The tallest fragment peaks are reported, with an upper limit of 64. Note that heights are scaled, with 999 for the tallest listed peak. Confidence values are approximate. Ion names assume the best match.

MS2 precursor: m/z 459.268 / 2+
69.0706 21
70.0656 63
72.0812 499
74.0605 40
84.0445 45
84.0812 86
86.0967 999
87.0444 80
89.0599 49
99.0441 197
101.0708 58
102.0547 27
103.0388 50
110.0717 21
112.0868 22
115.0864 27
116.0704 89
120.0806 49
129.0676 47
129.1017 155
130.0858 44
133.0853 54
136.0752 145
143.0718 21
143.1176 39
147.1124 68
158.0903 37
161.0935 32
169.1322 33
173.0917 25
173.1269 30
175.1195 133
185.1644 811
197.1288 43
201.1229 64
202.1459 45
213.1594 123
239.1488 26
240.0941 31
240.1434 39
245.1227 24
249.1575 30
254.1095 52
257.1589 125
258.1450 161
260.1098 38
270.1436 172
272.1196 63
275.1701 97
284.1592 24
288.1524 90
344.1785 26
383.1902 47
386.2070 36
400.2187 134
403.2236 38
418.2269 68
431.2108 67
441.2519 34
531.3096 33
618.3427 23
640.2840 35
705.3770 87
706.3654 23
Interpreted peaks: 147.1124 [y1], 275.1701 [y2], 418.2269 [y3], 531.3096 [y4], 618.3427 [y5], 705.3770 [y6], 213.1594 [b2], 129.1017 [y1-H2O], 130.0858 [y1-NH3], 257.1589 [y2-H2O], 258.1450 [y2-NH3], 400.2187 [y3-H2O], 185.1644 [a2], 173.1269 [int. IS-CO], 201.1229 [int. IS], 270.1436 [int. ISS-H2O], 288.1524 [int. ISS], 344.1785 [int. SIE[+14.0157]], 431.2108 [int. SSIE[+14.0157]], 72.0812 [immonium V], 84.0445 [immonium Q-NH3], 84.0812 [immonium K-NH3], 86.0967 [immonium L/I], 101.0708 [immonium Q]
Ranking:
#1 VISSIE[+14.0157]QK (favoured)
#2 VLSSIE[+14.0157]QK (outside chance)
Mass alone cannot separate the I and L versions.

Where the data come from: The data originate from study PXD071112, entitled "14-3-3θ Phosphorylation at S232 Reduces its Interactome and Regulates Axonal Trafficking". Sample organism: Mus musculus. Conditions of this sample: material: cerebral cortex; genotype: 14-3-3θ S232A knock-in; sex: male; time: 3 months of age; extract: anti-14-3-3θ immunoprecipitation. Digestion of the proteins employed trypsin. Mass spectrometer: LTQ Orbitrap Velos. Fragmentation method: HCD.